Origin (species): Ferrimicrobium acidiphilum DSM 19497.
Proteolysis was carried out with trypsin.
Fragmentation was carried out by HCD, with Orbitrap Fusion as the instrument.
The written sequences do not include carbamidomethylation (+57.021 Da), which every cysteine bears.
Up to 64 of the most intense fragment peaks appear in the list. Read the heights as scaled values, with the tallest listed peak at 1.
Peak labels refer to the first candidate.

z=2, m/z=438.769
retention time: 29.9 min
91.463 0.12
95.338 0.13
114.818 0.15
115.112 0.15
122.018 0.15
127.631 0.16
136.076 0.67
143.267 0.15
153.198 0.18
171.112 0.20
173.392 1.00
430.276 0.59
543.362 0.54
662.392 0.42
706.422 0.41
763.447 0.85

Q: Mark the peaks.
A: y4 = 430.276; y5 = 543.362; y6 = 706.422; y7 = 763.447; b2 = 171.112; Imm-Y = 136.076

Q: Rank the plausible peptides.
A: LGYLAAIR, 99%

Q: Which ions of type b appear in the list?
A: b2.

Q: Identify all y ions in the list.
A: y4, y5, y6 and y7.

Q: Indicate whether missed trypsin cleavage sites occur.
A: No missed sites.